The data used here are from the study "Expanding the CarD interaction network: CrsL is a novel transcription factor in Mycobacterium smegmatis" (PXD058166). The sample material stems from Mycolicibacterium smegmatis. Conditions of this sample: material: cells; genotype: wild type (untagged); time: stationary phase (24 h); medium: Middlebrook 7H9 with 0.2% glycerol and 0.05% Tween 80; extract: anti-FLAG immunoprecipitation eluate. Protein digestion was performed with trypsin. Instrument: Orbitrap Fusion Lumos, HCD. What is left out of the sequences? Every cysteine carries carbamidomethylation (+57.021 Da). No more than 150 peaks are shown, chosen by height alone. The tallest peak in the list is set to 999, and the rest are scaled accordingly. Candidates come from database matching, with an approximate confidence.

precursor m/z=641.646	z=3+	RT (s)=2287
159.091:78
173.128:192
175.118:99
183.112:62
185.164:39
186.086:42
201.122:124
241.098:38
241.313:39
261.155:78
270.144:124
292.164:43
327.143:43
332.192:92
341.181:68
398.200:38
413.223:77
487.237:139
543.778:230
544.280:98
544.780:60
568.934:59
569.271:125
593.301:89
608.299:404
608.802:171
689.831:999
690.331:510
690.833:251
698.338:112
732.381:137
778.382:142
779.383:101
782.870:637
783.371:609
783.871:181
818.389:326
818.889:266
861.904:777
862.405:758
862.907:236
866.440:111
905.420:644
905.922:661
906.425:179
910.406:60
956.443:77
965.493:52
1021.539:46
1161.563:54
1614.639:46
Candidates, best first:
- LSSAWYELPARDETER - 0.99
Theoretical neutral mass: 1921.9170 Da
Intensity explained: 84%
Bond coverage: 9 of 15
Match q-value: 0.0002
Source protein: Probable arabinosyltransferase A (MSMEG_6389, A0R614)
Neutral mass: 1921.916 Da
Order taken from the database: P9-E15
Fragment ions: imm. W (159.091), a2 (173.128), y1 (175.118), b2-H2O (183.112), b2 (201.122), b3-H2O (270.144), b4-H2O (341.181), y8^2+ (487.237), y9^2+ (543.778), y9^2+ M+1 (544.280), y9^2+ M+2 (544.780), y10^2+ (608.299), y10^2+ M+1 (608.802), y11^2+ (689.831), y11^2+ M+1 (690.331), y11^2+ M+2 (690.833), y12^2+ (782.870), y12^2+ M+1 (783.371), y12^2+ M+2 (783.871), y13^2+ (818.389), y13^2+ M+1 (818.889), y14^2+ (861.904), y14^2+ M+1 (862.405), y14^2+ M+2 (862.907), y15^2+ (905.420), y15^2+ M+1 (905.922), y15^2+ M+2 (906.425), y8-NH3 (956.443)